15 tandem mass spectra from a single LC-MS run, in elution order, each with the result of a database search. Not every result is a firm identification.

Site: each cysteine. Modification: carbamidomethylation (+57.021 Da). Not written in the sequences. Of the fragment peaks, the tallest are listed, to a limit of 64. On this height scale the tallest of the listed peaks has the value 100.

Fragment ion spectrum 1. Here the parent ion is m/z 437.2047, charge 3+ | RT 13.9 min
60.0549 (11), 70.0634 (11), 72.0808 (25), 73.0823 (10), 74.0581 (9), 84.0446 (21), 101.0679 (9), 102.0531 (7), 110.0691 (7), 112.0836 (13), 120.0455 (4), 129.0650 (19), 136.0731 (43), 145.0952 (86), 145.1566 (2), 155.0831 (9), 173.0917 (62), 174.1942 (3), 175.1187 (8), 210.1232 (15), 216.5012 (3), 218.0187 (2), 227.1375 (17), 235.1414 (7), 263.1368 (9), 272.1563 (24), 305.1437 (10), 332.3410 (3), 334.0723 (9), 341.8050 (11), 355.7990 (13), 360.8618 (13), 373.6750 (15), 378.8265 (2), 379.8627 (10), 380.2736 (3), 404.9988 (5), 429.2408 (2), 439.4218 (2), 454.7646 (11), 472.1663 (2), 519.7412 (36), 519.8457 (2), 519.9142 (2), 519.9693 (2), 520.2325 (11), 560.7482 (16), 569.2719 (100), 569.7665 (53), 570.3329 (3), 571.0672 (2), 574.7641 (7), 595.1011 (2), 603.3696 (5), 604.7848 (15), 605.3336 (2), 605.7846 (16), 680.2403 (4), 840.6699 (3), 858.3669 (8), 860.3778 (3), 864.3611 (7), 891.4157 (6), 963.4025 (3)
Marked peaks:
175.1187,y1 +R
373.6750,y6^2
519.7412,y8^2 +YE
569.2719,y9^2 +V
604.7848,y10^2 +A
173.0917,b2 +TA
272.1563,b3 +V
864.3611,b8
858.3669,y7-17
560.7482,y9-17^2
155.0831,b2-18
145.0952,a2
235.1414,internal VY-28
263.1368,internal VY
72.0808,V immonium
84.0446,E-18 immonium
102.0531,E immonium
136.0731,Y immonium
Putative peptide: TAVYEANDRDR (0.60); alternatively something else (0.40)

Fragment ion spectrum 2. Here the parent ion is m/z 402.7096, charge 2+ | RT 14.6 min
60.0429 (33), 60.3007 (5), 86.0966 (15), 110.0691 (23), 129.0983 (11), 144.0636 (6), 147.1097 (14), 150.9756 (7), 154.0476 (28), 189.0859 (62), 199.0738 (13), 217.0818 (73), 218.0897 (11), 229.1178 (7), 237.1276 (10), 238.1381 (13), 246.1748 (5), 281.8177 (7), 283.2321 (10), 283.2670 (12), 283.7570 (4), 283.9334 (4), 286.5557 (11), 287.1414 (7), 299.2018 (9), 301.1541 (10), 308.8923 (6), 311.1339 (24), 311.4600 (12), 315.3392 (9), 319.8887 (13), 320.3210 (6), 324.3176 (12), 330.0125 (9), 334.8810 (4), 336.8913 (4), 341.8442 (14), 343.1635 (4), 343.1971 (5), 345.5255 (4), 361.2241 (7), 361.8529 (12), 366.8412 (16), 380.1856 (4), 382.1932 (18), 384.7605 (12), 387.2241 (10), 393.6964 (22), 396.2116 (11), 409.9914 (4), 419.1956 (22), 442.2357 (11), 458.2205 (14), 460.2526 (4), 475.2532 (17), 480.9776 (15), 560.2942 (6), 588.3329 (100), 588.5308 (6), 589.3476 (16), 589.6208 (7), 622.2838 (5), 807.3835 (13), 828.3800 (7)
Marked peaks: no ion series assigned
Putative peptide: unassigned

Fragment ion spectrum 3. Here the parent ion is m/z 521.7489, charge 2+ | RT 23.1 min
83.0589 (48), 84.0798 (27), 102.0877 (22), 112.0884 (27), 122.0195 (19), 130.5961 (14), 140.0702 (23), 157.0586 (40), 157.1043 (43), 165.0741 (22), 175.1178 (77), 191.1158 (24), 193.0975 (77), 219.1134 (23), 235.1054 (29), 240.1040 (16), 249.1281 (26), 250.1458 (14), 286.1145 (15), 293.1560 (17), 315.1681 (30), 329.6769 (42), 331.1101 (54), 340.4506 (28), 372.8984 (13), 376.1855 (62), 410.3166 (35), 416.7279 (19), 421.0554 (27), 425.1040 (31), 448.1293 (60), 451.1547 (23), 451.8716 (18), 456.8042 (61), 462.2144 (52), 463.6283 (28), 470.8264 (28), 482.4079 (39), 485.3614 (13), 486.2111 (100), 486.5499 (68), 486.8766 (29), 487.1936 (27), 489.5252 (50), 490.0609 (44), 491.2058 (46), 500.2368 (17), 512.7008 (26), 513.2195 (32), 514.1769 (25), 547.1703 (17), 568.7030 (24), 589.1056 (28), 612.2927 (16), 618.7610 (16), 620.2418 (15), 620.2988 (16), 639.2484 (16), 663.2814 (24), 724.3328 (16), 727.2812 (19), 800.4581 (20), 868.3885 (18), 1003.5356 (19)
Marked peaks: no ion series assigned
Putative peptide: unassigned

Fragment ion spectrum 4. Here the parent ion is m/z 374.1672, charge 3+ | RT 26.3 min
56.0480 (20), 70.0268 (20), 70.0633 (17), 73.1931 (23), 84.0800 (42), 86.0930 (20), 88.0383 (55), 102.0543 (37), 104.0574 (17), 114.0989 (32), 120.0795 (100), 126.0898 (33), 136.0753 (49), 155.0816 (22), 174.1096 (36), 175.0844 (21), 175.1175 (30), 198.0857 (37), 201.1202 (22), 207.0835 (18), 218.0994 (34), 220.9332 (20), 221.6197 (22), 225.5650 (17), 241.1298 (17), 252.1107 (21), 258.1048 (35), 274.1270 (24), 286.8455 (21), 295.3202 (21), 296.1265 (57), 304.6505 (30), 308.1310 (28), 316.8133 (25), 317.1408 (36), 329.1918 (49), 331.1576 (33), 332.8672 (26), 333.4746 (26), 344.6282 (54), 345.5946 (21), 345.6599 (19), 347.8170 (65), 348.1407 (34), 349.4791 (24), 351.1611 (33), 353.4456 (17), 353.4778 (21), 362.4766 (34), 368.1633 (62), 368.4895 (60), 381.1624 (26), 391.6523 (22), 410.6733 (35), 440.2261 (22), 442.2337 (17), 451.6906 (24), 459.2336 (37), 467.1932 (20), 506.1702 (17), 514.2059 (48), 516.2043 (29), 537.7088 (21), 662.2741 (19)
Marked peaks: no ion series assigned
Putative peptide: not identified

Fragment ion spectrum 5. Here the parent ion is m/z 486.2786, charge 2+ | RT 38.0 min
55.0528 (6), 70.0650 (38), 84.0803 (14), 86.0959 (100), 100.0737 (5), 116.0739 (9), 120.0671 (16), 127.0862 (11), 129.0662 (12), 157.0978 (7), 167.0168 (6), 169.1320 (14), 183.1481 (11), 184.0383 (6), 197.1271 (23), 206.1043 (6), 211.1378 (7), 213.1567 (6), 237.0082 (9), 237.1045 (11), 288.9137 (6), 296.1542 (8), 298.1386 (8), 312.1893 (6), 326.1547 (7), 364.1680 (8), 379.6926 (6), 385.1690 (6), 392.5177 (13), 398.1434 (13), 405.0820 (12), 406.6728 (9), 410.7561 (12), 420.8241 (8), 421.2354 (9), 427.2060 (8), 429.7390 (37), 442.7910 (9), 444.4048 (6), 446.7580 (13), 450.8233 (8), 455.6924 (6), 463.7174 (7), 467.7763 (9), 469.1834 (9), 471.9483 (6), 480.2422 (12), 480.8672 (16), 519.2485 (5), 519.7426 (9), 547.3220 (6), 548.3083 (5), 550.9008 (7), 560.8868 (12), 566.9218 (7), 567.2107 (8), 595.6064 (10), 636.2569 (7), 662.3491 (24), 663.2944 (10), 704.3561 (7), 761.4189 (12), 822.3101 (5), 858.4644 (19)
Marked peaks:
547.3220,y5
662.3491,y6 +D
761.4189,y7 +V
858.4644,y8 +P
429.7390,y8^2
183.1481,a2
70.0650,P immonium
86.0959,L/I immonium
Putative peptide: IPVDSTALR (0.70); alternatively something else (0.30)

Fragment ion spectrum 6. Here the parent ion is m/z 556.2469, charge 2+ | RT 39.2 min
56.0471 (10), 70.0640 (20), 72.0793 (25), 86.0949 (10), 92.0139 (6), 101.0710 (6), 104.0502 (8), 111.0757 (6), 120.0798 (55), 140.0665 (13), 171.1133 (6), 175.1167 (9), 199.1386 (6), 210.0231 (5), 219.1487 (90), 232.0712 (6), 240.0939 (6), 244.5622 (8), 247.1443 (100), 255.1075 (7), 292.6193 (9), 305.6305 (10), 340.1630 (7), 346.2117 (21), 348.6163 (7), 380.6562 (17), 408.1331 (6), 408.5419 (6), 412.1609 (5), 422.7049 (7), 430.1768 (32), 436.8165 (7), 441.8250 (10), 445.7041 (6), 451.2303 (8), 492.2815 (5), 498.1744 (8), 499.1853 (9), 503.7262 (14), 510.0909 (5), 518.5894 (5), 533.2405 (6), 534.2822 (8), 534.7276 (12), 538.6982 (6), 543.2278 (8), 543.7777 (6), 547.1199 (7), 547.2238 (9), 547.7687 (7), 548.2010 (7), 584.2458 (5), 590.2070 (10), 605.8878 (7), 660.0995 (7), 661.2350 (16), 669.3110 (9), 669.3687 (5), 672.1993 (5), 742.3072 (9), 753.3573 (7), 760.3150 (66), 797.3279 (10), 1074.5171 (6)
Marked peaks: no ion series assigned
Putative peptide: none found

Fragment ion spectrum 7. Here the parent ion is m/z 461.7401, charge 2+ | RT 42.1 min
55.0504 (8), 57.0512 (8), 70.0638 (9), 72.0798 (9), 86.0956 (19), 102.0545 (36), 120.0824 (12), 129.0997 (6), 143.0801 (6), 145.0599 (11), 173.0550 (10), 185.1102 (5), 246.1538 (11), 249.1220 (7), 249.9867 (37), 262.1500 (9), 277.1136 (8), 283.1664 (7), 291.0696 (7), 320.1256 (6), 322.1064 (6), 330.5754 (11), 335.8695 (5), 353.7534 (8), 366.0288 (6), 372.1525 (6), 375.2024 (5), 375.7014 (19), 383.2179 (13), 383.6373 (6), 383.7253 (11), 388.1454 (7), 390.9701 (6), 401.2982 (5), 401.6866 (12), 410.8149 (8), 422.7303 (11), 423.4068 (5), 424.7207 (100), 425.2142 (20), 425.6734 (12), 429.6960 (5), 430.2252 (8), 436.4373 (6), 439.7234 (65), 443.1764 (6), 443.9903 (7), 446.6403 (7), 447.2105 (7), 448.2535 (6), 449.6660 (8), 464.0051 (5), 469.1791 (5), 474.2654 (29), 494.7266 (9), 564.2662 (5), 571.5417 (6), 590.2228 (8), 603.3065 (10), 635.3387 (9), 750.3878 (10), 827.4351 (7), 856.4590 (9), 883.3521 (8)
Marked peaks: no ion series assigned
Putative peptide: not identified

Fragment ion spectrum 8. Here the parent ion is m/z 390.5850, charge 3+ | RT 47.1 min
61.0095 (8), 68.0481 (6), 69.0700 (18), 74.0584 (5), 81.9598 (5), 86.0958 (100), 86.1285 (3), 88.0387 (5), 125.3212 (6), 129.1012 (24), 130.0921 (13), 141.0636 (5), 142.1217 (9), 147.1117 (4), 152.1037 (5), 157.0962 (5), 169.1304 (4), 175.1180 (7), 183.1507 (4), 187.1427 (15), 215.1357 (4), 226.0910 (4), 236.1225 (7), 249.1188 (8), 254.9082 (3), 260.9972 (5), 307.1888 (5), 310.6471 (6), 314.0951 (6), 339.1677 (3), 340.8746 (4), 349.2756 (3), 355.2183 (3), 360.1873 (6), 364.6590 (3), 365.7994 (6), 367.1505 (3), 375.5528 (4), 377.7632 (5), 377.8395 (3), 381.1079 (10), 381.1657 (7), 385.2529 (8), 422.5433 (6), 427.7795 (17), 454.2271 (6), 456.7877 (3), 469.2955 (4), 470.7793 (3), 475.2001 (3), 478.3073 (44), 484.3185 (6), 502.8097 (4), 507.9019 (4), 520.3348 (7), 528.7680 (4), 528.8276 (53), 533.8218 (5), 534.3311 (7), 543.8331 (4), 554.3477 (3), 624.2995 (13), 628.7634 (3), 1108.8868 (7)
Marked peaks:
175.1180,y1 +R
484.3185,y4 +PLV
427.7795,y7^2 +TLR
478.3073,y8^2 +T
528.8276,y9^2 +T
215.1357,b2 +IT
469.2955,y8-18^2
187.1427,a2
74.0584,T immonium
86.0958,L/I immonium
Putative peptide: ITTTLRPLVR (0.75); alternatively something else (0.25)

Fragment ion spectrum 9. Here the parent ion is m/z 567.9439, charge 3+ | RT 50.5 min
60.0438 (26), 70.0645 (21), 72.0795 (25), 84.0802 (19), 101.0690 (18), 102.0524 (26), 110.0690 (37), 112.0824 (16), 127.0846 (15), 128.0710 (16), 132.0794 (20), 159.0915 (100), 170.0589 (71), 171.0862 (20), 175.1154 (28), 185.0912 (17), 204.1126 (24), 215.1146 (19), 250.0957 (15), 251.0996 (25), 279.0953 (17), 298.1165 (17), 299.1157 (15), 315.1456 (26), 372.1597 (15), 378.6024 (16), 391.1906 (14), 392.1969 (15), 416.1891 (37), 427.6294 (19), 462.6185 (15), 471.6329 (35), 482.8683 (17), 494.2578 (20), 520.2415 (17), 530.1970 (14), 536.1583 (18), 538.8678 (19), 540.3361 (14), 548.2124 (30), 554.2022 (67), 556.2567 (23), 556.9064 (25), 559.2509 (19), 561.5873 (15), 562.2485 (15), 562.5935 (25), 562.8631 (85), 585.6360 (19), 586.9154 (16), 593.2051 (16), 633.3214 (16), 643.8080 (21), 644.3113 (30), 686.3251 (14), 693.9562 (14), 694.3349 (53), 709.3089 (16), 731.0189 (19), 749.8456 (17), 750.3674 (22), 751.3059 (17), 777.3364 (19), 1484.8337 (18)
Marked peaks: no ion series assigned
Putative peptide: unidentified

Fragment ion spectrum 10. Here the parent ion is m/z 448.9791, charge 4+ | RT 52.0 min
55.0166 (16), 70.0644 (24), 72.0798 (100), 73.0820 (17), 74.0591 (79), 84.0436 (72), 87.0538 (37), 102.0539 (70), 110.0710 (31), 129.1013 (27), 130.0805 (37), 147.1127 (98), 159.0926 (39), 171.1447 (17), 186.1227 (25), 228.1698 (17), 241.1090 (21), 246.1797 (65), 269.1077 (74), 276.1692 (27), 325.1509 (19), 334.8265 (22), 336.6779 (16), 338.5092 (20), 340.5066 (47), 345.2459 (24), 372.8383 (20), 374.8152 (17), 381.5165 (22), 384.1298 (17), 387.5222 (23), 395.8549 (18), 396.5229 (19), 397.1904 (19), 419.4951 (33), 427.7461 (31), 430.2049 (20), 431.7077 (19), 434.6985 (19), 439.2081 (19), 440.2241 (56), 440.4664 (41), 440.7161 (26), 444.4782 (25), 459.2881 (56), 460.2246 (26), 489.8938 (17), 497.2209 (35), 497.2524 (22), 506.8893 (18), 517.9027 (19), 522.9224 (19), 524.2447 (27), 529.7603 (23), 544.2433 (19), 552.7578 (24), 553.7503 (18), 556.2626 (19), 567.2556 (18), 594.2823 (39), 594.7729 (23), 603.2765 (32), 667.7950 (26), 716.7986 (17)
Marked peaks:
147.1127,y1 +K
74.0591,y1^2
246.1797,y2 +V
345.2459,y3 +V
459.2881,y4 +N
269.1077,b2 +MH
384.1298,b3 +D
497.2209,b4 +I
460.2246,b7^2 +VHW
524.2447,b8^2 +Q
552.7578,b9^2 +G
603.2765,b10^2 +T
667.7950,b11^2 +E
129.1013,y1-18
228.1698,y2-18
336.6779,y6-17^2
544.2433,b9-17^2
594.2823,b10-18^2
594.7729,b10-17^2
241.1090,a2
444.4782,precursor-18^4
72.0798,V immonium
84.0436,E-18 immonium
87.0538,N immonium
102.0539,E immonium
110.0710,H immonium
159.0926,W immonium
73.0820,V immonium isotope
Putative peptide: MHDIVHWQGTENVVK (0.99)
Elemental formula: C79H121N23O23S; Matched intensity: 57%; Residues whose order the peaks leave open: M1-H2, V5-W7

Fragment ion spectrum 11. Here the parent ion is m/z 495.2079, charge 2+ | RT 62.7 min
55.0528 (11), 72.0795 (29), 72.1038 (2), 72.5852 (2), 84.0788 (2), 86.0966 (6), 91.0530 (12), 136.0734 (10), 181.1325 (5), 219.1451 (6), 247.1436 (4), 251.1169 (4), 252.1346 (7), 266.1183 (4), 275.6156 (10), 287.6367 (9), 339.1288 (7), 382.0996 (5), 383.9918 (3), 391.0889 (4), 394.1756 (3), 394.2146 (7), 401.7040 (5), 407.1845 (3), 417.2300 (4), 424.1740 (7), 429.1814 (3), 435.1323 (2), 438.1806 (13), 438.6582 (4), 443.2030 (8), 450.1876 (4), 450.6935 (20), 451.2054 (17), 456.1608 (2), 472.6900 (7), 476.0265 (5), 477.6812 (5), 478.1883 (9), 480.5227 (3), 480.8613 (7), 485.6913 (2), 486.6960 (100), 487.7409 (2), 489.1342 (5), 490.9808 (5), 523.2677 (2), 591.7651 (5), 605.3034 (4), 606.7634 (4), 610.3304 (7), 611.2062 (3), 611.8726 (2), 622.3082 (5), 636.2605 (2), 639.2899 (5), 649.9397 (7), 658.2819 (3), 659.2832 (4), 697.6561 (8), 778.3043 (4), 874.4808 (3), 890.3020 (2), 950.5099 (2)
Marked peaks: no ion series assigned
Putative peptide: unassigned

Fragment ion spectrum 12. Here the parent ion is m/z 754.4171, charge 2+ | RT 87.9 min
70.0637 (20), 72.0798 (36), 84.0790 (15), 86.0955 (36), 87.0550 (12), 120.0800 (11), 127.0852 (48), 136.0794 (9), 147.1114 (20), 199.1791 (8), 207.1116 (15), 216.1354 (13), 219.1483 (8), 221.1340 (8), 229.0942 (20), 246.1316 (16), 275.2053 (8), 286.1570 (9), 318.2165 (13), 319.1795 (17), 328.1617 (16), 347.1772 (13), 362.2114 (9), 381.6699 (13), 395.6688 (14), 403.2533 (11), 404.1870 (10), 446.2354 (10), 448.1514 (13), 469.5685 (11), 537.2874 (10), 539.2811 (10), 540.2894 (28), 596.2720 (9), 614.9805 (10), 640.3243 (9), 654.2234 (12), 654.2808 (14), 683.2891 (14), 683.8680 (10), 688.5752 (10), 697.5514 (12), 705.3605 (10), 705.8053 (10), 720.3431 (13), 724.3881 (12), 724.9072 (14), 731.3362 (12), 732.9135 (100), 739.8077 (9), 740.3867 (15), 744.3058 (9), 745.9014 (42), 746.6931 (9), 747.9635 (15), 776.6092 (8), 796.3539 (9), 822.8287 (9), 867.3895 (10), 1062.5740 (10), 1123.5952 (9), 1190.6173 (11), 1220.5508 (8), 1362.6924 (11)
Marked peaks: no ion series assigned
Putative peptide: not identified

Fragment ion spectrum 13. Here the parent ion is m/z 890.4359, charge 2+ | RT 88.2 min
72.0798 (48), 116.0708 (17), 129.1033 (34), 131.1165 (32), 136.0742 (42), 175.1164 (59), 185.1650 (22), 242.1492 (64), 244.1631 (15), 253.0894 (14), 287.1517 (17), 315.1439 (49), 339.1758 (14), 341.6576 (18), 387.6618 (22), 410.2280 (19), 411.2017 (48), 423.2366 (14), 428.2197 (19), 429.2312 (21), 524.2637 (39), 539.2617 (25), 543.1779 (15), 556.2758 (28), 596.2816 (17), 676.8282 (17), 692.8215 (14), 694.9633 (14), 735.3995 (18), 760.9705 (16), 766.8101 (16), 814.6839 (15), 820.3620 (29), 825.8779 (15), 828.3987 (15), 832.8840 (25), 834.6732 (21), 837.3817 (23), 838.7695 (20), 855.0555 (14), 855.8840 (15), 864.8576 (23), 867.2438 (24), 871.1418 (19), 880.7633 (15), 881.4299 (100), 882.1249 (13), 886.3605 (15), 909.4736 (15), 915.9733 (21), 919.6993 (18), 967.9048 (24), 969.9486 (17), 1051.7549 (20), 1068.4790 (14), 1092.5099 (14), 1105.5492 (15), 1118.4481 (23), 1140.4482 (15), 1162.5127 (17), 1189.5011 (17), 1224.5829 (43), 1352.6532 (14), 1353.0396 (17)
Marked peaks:
524.2637,y4
1224.5829,y11
1352.6532,y12 +Q
676.8282,y12^2
315.1439,b2 +QW
129.1033,y1-18
411.2017,b3-17
539.2617,b4-17
596.2816,b5-17
287.1517,a2
881.4299,precursor-18^2
72.0798,V immonium
Putative peptide: QWLQGMQDLGVTEFK (0.45); alternatively something else (0.55)

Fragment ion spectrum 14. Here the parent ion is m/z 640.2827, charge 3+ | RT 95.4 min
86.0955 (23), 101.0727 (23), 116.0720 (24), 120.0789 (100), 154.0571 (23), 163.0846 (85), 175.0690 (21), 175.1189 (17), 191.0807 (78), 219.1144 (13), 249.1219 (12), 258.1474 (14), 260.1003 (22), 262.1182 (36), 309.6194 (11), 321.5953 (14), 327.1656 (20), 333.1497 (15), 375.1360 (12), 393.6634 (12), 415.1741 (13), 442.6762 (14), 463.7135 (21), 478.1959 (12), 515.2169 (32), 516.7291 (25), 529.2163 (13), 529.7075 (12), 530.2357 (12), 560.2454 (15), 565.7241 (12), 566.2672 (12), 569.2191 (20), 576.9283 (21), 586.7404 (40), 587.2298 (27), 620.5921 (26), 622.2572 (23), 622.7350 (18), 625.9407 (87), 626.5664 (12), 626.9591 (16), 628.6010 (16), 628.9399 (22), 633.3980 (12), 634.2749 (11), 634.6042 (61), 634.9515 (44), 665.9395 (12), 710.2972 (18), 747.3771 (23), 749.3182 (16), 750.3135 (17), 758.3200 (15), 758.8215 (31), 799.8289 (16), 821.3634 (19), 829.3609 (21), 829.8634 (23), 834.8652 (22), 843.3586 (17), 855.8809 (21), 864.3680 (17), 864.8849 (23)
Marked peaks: no ion series assigned
Putative peptide: no confident match

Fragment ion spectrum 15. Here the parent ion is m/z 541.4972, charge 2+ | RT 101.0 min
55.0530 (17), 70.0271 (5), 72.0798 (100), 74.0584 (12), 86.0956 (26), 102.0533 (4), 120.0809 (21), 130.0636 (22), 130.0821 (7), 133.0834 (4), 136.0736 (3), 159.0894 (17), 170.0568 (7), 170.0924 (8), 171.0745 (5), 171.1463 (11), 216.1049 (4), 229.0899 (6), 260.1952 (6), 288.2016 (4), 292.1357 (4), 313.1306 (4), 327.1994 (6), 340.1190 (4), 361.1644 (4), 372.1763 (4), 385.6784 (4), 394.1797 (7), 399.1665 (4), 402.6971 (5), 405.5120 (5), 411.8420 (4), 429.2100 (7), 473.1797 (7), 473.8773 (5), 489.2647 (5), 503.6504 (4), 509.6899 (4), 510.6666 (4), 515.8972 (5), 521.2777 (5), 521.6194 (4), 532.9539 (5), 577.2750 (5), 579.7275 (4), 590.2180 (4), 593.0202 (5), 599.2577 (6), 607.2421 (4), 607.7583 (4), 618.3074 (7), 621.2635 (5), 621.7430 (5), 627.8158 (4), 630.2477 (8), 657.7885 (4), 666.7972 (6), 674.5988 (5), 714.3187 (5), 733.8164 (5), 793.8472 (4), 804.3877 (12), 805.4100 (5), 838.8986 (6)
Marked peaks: no ion series assigned
Putative peptide: unknown

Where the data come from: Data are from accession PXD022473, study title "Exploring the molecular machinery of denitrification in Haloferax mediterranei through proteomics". Sampled organism(s): Haloferax mediterranei ATCC 33500. Sample conditions: strain: R-4 (ATCC 33500); material: membrane fraction (detergent micelles); genotype: wild type; treatment: anaerobic with 50 mM nitrate (denitrifying); time: 6 days anaerobic incubation; medium: 20% salt water with 0.5% yeast extract; extract: Triton X-100 solubilised membrane proteins; method: reversed-phase peptide LC, positive ESI QTOF, Auto MS/MS. The enzyme used for digestion was trypsin. Fragmentation type: CID.